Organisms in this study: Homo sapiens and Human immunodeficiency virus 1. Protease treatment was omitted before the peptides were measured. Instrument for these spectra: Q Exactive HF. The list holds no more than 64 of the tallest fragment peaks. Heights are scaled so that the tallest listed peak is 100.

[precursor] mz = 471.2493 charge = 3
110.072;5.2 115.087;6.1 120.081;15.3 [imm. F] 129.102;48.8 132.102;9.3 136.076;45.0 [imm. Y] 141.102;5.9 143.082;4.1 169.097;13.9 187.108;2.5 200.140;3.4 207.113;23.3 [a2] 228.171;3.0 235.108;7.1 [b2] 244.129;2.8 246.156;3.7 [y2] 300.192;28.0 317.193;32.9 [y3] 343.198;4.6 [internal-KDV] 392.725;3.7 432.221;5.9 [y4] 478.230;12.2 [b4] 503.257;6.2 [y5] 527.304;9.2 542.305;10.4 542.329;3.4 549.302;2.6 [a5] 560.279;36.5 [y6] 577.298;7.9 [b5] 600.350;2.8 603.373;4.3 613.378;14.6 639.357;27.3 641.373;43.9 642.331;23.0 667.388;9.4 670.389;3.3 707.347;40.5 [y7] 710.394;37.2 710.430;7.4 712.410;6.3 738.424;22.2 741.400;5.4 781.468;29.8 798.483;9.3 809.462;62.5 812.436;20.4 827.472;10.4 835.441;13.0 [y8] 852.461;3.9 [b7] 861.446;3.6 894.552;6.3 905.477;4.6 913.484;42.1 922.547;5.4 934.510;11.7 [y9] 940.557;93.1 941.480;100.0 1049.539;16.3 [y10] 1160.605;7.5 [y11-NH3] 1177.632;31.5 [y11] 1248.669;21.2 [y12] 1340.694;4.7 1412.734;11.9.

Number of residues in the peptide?
Residue count: 13.

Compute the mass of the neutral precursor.
It is 1410.726 Da, since (m/z − 1.00728) × 3 gives that value.

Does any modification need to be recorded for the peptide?
No, none.

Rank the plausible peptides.
YAKDVKFGADARA (firm)
Further peaks fit a co-eluting peptide: AAKRDVPAL [z=2] - 132.102 y1, 143.082 b2, 300.192 y3, 542.305 b5, 641.373 b6, 670.389 y6, 738.424 b7, 798.483 y7, 809.462 b8